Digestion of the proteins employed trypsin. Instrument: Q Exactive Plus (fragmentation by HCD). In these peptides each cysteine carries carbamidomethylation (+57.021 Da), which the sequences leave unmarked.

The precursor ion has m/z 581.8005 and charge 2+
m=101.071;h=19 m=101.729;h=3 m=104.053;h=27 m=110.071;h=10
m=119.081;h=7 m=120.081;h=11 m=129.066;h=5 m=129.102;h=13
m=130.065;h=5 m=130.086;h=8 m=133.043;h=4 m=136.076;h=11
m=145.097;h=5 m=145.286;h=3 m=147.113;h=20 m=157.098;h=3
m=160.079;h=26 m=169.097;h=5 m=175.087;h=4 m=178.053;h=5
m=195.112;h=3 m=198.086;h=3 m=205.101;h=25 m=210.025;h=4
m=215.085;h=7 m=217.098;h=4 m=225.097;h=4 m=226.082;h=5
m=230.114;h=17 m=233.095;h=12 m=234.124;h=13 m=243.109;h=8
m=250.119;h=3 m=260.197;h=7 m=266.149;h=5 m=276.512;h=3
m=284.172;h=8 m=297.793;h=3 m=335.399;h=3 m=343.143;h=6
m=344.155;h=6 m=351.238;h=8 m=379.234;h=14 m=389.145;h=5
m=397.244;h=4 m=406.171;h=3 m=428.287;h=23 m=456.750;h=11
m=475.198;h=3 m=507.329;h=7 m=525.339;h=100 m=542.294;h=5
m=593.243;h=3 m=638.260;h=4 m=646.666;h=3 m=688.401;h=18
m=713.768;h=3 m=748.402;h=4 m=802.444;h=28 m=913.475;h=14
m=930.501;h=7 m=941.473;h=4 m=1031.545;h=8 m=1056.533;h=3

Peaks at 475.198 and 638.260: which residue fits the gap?
For a gap of 163.062, the match is tyrosine (Y), with residue mass 163.063.

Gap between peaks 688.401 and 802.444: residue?
Subtraction gives 114.043, which matches the residue mass of asparagine (N) (114.043).

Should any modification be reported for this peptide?
No, none to report.

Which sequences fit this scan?
MTQNYPPAIK (confident, 99%)

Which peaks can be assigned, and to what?
y_5 525.339 | y_7 802.444 | immonium M 104.053 | a_2 205.101 | y_4 428.287 | y_1 147.113 | immonium Q 101.071 | y_6 688.401 | int(TQ) 230.114 | int(PPAI) 379.234 | y_8-NH3 913.475 | y_1-H2O 129.102 | b_2 233.095 | immonium Y 136.076 | y_1-NH3 130.086 | int(QN) 243.109 | y_9 1031.545 | b_2-H2O 215.085 | y_8 930.501 | y_2 260.197 | b_3-H2O 343.143 | int(TQN) 344.155 | int(PPA) 266.149 | int(PA) 169.097 | b_5 638.260 | b_4 475.198 | int(QNY) 406.171 | int(PP) 195.112